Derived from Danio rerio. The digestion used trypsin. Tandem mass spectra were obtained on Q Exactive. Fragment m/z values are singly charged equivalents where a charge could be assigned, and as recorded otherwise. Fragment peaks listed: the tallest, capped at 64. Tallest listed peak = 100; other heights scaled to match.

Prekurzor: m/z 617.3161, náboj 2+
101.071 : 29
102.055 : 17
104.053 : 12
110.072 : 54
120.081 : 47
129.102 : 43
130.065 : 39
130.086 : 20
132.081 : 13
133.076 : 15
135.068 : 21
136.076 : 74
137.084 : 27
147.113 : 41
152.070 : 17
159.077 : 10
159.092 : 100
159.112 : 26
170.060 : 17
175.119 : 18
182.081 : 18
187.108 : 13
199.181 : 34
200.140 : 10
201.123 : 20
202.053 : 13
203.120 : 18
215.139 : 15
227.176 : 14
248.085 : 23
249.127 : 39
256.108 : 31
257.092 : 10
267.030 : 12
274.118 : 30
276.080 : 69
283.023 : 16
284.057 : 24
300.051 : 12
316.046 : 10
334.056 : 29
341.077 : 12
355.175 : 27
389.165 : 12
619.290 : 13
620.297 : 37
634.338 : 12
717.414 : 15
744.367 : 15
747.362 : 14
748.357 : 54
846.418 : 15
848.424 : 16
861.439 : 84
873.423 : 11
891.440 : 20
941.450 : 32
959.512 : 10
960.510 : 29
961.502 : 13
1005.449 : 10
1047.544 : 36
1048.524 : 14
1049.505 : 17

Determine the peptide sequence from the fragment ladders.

The precursor ion (m/z 617.3161, charge 2+) has a neutral mass of 1232.618 Da.

y series, read from the C-terminus, starting from water plus a proton (19.018):
y1 175.119: +156.101 = R
y(n) 620.297: +445.178 = residues not identified by this step
y(n) 748.357: +128.060 = Q
y(n) 861.439: +113.082 = L/I
y(n) 960.510: +99.071 = V
y(n) 1047.544: +87.034 = S
From the final y ion to the whole peptide (MH+): 186.08 = W

These singly charged ions give only part of the sequence: WSVLQ[445.178 Da]R. Mass does not tell L from I, so L stands for either.

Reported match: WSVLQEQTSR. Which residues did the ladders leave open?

- EQTS: calculated 445.181, observed 445.178
Calculated mass 1232.615 Da; observed 1232.618 Da.

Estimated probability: 99%
Fragment matches:
imm. Q: 101.071
imm. E: 102.055
imm. W: 159.092
y1: 175.119
b2-H2O: 256.108
b2: 274.118
b3-H2O: 355.175
y5: 620.297
y6: 748.357
y7: 861.439
y8: 960.510
y9: 1047.544